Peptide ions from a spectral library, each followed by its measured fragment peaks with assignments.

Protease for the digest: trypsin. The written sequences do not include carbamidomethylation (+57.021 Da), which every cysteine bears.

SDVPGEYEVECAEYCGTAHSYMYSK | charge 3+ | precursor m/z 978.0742
2575.396   48
1957.748   42
1827.711   100 [y15]
1667.678   126 [y14]
1596.637   114 [y13]
1526.664   47
1467.599   226 [y12]
1363.603   57
1324.548   60
1304.539   180 [y11]
1267.502   296 [y21++]
1262.557   272
1258.992   117 [y21-NH3++]
1258.489   40 [y21-H2O++]
1198.618   41
1174.973   257
1174.460   108 [y19++]
1144.506   272 [y10]
1108.062   36
1093.438   107
1092.925   44
1028.415   149 [y17++]
987.443   48
986.450   47
930.874   37
915.395   151 [y7]
914.360   175 [y15++]
865.496   38
778.341   174 [y6]
752.289   40
734.809   49
691.315   68 [y5]
585.286   49
578.246   43
555.242   35
528.248   166 [y4]
521.223   34 [internal-EYEV]
479.176   106 [internal-GEYE]
472.203   47
399.223   44
397.208   200 [y3]
392.182   52 [internal-YEV]
371.229   50
361.118   37 [internal-ECA]
353.218   44
350.135   116 [internal-GEY]
343.162   62
300.155   68
293.113   241 [internal-EY]
286.139   999
265.118   33 [internal-EY-CO]
258.145   60
234.144   204 [y2]
229.119   45 [internal-EV]
218.066   108
217.082   242
187.071   177 [internal-GE]
185.165   124
181.061   216
159.077   109 [internal-GT]
146.191   34
136.076   211 [Imm-Y]
129.102   39 [y1-H2O]
126.055   50
Estimated confidence: strong

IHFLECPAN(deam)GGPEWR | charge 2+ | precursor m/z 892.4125
1533.674   746 [y13]
1386.605   509 [y12]
1273.521   402 [y11]
1255.517   30 [y11-H2O]
1144.480   436 [y10]
1126.472   32 [y10-H2O]
1083.477   30
984.451   627 [y9]
887.396   39 [y8]
835.870   242 [y14++]
826.863   29 [y14-H2O++]
816.359   97 [y7]
800.372   130 [b6]
777.396   124
772.380   39 [a6]
709.361   32
707.018   36
701.334   719 [y6]
687.288   46
644.314   38 [y5]
640.343   152 [b5]
612.346   89 [a5]
550.233   30 [internal-FLEC]
527.260   110 [internal-HFLE]
511.301   134 [b4]
483.307   28 [a4]
445.997   26
426.215   36
398.218   885 [b3]
390.201   32 [internal-FLE]
380.206   53 [b3-H2O]
361.199   196 [y2]
303.350   85
285.133   97 [internal-HF]
257.138   28 [internal-HF-CO]
251.150   999 [b2]
234.123   304
233.164   35
223.155   206 [a2]
175.119   122 [y1]
166.061   410
147.113   31
136.075   37
130.086   30
129.102   101
127.567   24
110.071   153 [Imm-H]
Estimated confidence: very strong